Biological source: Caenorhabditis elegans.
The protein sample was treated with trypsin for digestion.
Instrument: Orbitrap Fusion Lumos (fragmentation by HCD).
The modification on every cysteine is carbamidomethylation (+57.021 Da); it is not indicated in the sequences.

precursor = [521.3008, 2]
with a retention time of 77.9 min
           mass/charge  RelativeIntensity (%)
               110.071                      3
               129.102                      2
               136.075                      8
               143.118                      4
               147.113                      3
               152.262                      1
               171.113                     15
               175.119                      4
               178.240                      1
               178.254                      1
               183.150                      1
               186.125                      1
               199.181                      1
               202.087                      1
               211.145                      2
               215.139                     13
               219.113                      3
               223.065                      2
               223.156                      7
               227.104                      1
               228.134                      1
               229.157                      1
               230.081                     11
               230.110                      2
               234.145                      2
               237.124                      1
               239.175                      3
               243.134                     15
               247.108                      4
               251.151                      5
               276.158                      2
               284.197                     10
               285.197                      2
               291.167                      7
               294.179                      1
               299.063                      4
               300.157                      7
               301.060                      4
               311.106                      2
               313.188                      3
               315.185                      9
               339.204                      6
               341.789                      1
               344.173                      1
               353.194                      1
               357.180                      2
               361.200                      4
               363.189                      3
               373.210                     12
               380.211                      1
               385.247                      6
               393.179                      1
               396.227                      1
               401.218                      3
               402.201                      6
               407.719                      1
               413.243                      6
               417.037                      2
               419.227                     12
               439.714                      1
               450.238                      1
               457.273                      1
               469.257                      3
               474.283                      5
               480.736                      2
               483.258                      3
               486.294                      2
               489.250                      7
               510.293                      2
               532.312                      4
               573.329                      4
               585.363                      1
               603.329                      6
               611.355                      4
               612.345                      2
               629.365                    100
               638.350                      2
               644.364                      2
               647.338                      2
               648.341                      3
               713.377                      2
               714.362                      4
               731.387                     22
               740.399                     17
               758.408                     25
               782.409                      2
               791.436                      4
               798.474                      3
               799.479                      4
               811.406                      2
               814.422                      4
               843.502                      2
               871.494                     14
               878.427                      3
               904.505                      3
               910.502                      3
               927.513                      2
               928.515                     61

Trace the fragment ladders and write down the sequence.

At charge 2+, a precursor m/z of 521.3008 gives a neutral mass of 1040.587 Da.

The y series is read from the C-terminus and starts from water plus a proton (19.018):
y1 147.113: +128.095 = K
y2 234.145: +87.032 = S
y3 291.167: +57.022 = G
y4 419.227: +128.060 = Q
y5 532.312: +113.085 = L/I
y6 629.365: +97.053 = P
y7 758.408: +129.043 = E
y8 871.494: +113.086 = L/I
y9 928.515: +57.021 = G
Difference between MH+ and the last y ion: 113.08 = L/I

b ladder (N-terminus first), start = proton (1.007):
b2 171.113: +170.106 = a gap that could be A + V, or G + L/I
b3 284.197: +113.084 = L/I
b4 413.243: +129.046 = E
b5 510.293: +97.050 = P

We match the spectrum to IGLEPIQGSK, calculated mass 1040.587 Da. These steps cannot tell L from I.

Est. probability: 0.99
Fragment annotation:
* 129.102 = y1-H2O
* 143.118 = a2
* 147.113 = y1
* 171.113 = b2
* 183.150 = PI-CO internal
* 211.145 = PI internal
* 215.139 = LE-CO internal
* 227.104 = EP internal
* 234.145 = y2
* 243.134 = LE internal
* 284.197 = b3
* 291.167 = y3
* 300.157 = GLE internal
* 315.185 = y6++
* 339.204 = PIQ internal
* 385.247 = a4
* 396.227 = PIQG internal
* 401.218 = y4-H2O
* 402.201 = y4-NH3
* 413.243 = b4
* 419.227 = y4
* 483.258 = PIQGS internal
* 510.293 = b5
* 532.312 = y5
* 611.355 = y6-H2O
* 612.345 = y6-NH3
* 629.365 = y6
* 740.399 = y7-H2O
* 758.408 = y7
* 791.436 = b8-NH3
* 871.494 = y8
* 910.502 = y9-H2O
* 928.515 = y9